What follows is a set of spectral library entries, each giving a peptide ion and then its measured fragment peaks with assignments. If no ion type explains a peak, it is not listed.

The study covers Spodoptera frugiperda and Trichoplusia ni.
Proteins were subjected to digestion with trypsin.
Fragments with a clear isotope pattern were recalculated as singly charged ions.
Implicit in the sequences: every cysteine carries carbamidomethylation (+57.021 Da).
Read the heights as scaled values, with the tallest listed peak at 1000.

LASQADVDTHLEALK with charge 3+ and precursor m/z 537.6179
MZ = 129.10, height = 1000, annotation = y1-H2O; MZ = 157.13, height = 894, annotation = a2; MZ = 185.13, height = 525, annotation = b2; MZ = 147.11, height = 441, annotation = y1
MZ = 926.49, height = 335, annotation = y8; MZ = 110.07, height = 310, annotation = imm H; MZ = 130.09, height = 302, annotation = y1-NH3; MZ = 811.47, height = 301, annotation = y7
MZ = 1211.63, height = 272, annotation = y11; MZ = 1025.56, height = 190, annotation = y9; MZ = 573.36, height = 172, annotation = y5; MZ = 460.28, height = 130, annotation = y4
MZ = 710.42, height = 130, annotation = y6; MZ = 1140.59, height = 124, annotation = y10; MZ = 260.20, height = 120, annotation = y2; MZ = 331.23, height = 117, annotation = y3
MZ = 354.14, height = 80, annotation = internal DTH
Chance of being right: 0.99

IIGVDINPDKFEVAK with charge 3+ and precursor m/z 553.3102
MZ = 199.18, height = 1000, annotation = a2; MZ = 129.10, height = 603, annotation = y1-H2O; MZ = 933.50, height = 535, annotation = y8; MZ = 272.12, height = 491, annotation = internal GVD
MZ = 201.12, height = 393, annotation = y2-NH3; MZ = 328.19, height = 249, annotation = internal VDI; MZ = 1047.55, height = 243, annotation = y9; MZ = 147.11, height = 234, annotation = y1
MZ = 227.18, height = 207, annotation = b2; MZ = 157.10, height = 199, annotation = internal GV; MZ = 120.08, height = 193, annotation = imm F; MZ = 218.15, height = 189, annotation = y2
MZ = 130.09, height = 148, annotation = y1-NH3; MZ = 229.12, height = 146, annotation = internal DI; MZ = 716.37, height = 140, annotation = internal PDKFEV; MZ = 721.42, height = 112, annotation = y6
MZ = 1275.66, height = 105, annotation = y11; MZ = 1030.52, height = 104, annotation = y9-NH3; MZ = 385.21, height = 102, annotation = internal IGVD; MZ = 341.18, height = 101, annotation = internal PDK
MZ = 171.11, height = 92, annotation = internal IG; MZ = 593.33, height = 90, annotation = y5; MZ = 617.29, height = 83, annotation = internal PDKFE; MZ = 200.14, height = 75, annotation = y2-H2O
MZ = 317.22, height = 68, annotation = y3; MZ = 228.13, height = 67, annotation = internal IN; MZ = 143.12, height = 61, annotation = internal IG-CO; MZ = 343.16, height = 59, annotation = internal DIN
MZ = 836.45, height = 56, annotation = y7
Chance of being right: 0.99

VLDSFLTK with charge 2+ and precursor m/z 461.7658
MZ = 185.16, height = 1000, annotation = a2; MZ = 120.08, height = 695, annotation = imm F; MZ = 710.37, height = 384, annotation = y6; MZ = 213.16, height = 350, annotation = b2
MZ = 248.16, height = 333, annotation = y2; MZ = 332.12, height = 320, annotation = internal DSF-H2O; MZ = 147.11, height = 262, annotation = y1; MZ = 129.10, height = 250, annotation = y1-H2O
MZ = 350.13, height = 232, annotation = internal DSF; MZ = 823.45, height = 185, annotation = y7; MZ = 361.24, height = 158, annotation = y3; MZ = 201.12, height = 154, annotation = internal LD-CO
MZ = 595.34, height = 142, annotation = y5; MZ = 130.09, height = 138, annotation = y1-NH3; MZ = 215.14, height = 116, annotation = internal LT; MZ = 230.15, height = 73, annotation = y2-H2O
MZ = 229.12, height = 61, annotation = internal LD; MZ = 235.11, height = 59, annotation = internal SF; MZ = 508.31, height = 59, annotation = y4; MZ = 197.13, height = 59, annotation = internal LT-H2O
MZ = 316.15, height = 41, annotation = internal LDS; MZ = 310.18, height = 40, annotation = b3-H2O; MZ = 348.19, height = 40, annotation = internal SFL; MZ = 185.06, height = 39, annotation = internal DS-H2O
MZ = 298.14, height = 37, annotation = internal LDS-H2O; MZ = 203.07, height = 36, annotation = internal DS; MZ = 692.36, height = 35, annotation = y6-H2O; MZ = 187.14, height = 34, annotation = internal LT-CO
MZ = 693.35, height = 33, annotation = y6-NH3
Chance of being right: 0.99

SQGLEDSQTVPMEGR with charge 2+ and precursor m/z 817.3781
MZ = 589.28, height = 1000, annotation = y5; MZ = 273.12, height = 261, annotation = b3; MZ = 1119.51, height = 238, annotation = y10; MZ = 1248.55, height = 232, annotation = y11
MZ = 358.16, height = 221, annotation = internal LED; MZ = 216.10, height = 215, annotation = b2; MZ = 1004.48, height = 194, annotation = y9; MZ = 1418.66, height = 175, annotation = y13
MZ = 789.39, height = 165, annotation = y7; MZ = 232.14, height = 137, annotation = y2; MZ = 688.34, height = 107, annotation = y6; MZ = 245.08, height = 95, annotation = internal ED
MZ = 917.45, height = 86, annotation = y8; MZ = 358.21, height = 61, annotation = a4; MZ = 171.11, height = 60, annotation = internal GL; MZ = 572.25, height = 50, annotation = y5-NH3
MZ = 175.12, height = 46, annotation = y1; MZ = 1230.54, height = 39, annotation = y11-H2O; MZ = 143.12, height = 38, annotation = internal GL-CO; MZ = 386.20, height = 37, annotation = b4
MZ = 361.18, height = 36, annotation = y3; MZ = 415.18, height = 34, annotation = internal GLED; MZ = 630.28, height = 34, annotation = b6; MZ = 199.07, height = 33, annotation = b2-NH3
MZ = 300.15, height = 33, annotation = internal GLE; MZ = 928.40, height = 31, annotation = b9-H2O; MZ = 187.07, height = 28, annotation = internal EG; MZ = 256.09, height = 28, annotation = b3-NH3
MZ = 900.42, height = 23, annotation = y8-NH3; MZ = 717.31, height = 23, annotation = b7; MZ = 492.22, height = 21, annotation = y4; MZ = 243.13, height = 20, annotation = internal LE
MZ = 369.18, height = 19, annotation = b4-NH3
Chance of being right: 0.99